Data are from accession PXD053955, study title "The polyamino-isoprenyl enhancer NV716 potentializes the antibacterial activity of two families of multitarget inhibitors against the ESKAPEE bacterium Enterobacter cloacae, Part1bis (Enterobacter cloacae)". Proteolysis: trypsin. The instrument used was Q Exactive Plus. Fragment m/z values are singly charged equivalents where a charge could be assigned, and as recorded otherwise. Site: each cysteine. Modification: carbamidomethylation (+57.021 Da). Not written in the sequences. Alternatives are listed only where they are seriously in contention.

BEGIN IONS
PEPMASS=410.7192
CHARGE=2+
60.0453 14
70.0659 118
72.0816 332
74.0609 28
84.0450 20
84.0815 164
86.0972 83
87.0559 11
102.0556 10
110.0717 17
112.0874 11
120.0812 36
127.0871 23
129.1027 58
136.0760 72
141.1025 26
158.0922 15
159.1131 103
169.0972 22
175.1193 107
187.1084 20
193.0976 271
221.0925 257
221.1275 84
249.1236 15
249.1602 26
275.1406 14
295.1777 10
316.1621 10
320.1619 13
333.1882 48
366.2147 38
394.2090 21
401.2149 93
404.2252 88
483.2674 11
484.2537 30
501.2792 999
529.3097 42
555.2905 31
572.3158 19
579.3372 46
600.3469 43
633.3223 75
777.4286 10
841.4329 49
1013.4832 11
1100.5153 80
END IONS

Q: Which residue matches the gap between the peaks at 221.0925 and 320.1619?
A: Difference 99.0694, in line with valine (V) (residue mass 99.0684).

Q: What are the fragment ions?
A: 175.1193 y1 +R; 333.1882 y3 +SA; 404.2252 y4 +A; 501.2792 y5 +P; 600.3469 y6 +V; 221.0925 b2 +GY; 320.1619 b3 +V; 158.0922 y1-17; 316.1621 y3-17; 483.2674 y5-18; 484.2537 y5-17; 193.0976 a2; 141.1025 int. PA-28; 169.0972 int. PA; 60.0453 immonium S; 70.0659 immonium P; 72.0816 immonium V; 112.0874 immonium R-17; 136.0760 immonium Y

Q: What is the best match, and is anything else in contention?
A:
1. GYVPASAR (99%)